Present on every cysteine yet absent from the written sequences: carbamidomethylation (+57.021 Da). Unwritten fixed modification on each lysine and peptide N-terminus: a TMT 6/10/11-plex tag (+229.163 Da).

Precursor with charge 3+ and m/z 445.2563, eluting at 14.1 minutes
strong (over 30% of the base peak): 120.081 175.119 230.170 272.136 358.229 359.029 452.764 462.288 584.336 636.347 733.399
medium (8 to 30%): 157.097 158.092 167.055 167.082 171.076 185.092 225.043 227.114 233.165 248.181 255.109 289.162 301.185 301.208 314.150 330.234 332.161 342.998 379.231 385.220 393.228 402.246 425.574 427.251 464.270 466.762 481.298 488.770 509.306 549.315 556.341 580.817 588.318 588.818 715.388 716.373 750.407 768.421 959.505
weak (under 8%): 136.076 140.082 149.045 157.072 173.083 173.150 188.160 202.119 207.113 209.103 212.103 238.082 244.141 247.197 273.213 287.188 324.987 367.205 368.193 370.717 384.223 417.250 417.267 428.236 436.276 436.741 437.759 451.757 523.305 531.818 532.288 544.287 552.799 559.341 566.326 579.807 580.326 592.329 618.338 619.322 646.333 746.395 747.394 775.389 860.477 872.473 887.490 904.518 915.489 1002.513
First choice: QSRPSFINR
Certainty: 0.99
Chemical formula: C55[13C]4H97N18[15N]O16
Explained intensity: 53%
Bonds covered: 7 of 8
From protein: Tumor protein p63-regulated gene 1-like protein (Tprg1l, A8WCF8)
Protein positions: 164-172
Protein's organism: Rattus norvegicus
Order not fixed by the main ion series: S2-R3
Fragment ions: [(120.081, "imm. F"), (157.097, "PS-CO internal"), (158.092, "y1-NH3"), (167.082, "PS-H2O internal"), (175.119, "y1"), (185.092, "PS internal"), (230.170, "tag ion"), (244.141, "SR internal"), (272.136, "y2-NH3"), (289.162, "y2"), (301.185, "b3^2"), (314.150, "PSF-H2O internal"), (330.234, "a1"), (332.161, "PSF internal"), (358.229, "b1"), (367.205, "y6^2"), (384.223, "b5-H2O^2"), (385.220, "y3-NH3"), (393.228, "b5^2"), (402.246, "y3"), (417.267, "a2"), (427.251, "b2-H2O"), (428.236, "b2-NH3"), (436.741, "y7-NH3^2"), (466.762, "b6^2"), (488.770, "y8^2"), (523.305, "b7^2"), (532.288, "y4-NH3"), (549.315, "y4"), (580.326, "b8^2"), (584.336, "b3-NH3"), (618.338, "y5-H2O"), (619.322, "y5-NH3"), (636.347, "y5"), (715.388, "y6-H2O"), (716.373, "y6-NH3"), (733.399, "y6"), (768.421, "b5-NH3"), (872.473, "y7-NH3"), (915.489, "b6-NH3"), (959.505, "y8-NH3")]

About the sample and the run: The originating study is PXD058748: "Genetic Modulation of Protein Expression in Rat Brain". The sample was sourced from Rattus norvegicus. The sample was digested using trypsin. Note that the data were acquired on Orbitrap Fusion with HCD fragmentation.